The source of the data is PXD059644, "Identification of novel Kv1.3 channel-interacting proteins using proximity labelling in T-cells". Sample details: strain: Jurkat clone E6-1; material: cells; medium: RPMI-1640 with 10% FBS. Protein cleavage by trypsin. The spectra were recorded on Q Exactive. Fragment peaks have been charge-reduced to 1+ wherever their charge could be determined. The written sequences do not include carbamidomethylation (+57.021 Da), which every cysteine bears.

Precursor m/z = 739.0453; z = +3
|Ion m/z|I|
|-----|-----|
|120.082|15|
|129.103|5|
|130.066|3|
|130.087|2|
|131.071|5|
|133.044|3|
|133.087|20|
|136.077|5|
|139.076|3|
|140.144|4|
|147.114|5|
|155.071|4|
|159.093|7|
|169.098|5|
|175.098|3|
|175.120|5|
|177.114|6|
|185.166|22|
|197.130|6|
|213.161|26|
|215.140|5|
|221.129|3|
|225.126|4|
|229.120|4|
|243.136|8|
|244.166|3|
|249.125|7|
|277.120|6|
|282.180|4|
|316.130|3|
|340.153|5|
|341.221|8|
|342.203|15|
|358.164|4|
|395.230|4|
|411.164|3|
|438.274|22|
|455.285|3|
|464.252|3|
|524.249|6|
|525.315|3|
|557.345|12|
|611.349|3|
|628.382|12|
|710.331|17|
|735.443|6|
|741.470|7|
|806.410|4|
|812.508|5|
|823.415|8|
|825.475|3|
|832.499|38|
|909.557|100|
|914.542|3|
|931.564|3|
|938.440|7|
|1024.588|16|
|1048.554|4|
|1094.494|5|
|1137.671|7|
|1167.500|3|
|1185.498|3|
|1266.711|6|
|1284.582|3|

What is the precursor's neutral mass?
2214.114 Da. Working: subtract the proton mass 1.00728 from the m/z, then multiply by 3.

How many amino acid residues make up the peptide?
20 residues long.

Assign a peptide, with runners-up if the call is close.
* HGTDLWLDSCVVPPLSPPPK | 99%

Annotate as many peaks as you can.
129.103	y(1)-H2O
130.087	y(1)-NH3
133.044	imm. C(cam)
147.114	y(1)
159.093	imm. W
244.166	y(2)
341.221	y(3)
395.230	internal-PPLS
411.164	b(4)
438.274	y(4)
524.249	b(5)
710.331	b(6)
735.443	y(7)
823.415	b(7)
832.499	y(8)
914.542	y(9)-NH3
931.564	y(9)
938.440	b(8)
1167.500	b(10)-H2O
1185.498	b(10)
1284.582	b(11)

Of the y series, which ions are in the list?
y1, y2, y3, y4, y7, y8 and y9.